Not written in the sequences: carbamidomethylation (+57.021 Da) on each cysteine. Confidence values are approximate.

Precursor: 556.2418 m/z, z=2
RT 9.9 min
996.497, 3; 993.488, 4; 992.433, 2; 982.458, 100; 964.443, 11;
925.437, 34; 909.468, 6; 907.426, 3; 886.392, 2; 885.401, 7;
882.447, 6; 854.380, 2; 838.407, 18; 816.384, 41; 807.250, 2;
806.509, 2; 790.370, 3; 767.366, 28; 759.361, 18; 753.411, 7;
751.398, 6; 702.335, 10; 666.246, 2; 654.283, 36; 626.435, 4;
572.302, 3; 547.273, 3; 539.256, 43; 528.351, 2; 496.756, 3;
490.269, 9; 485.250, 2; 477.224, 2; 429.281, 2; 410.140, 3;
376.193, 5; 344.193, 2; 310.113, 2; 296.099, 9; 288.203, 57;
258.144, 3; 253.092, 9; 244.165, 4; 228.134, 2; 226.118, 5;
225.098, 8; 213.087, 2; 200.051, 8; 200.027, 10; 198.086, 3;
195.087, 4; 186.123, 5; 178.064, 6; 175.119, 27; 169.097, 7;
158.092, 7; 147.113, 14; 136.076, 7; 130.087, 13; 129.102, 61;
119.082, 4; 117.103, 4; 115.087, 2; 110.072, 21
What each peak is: 110.072 imm(H); 158.092 y1-NH3; 175.119 y1; 288.203 y2; 296.099 b2; 410.140 b4; 477.224 y9(2+); 702.335 y6; 759.361 y7; 816.384 y8
Peptide call: (+43.01)-DHGGPDSDIR (fair)

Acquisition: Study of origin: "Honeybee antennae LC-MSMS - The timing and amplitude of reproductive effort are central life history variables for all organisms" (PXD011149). Species: Apis mellifera. The digestion used trypsin. Acquisition was done on Q Exactive.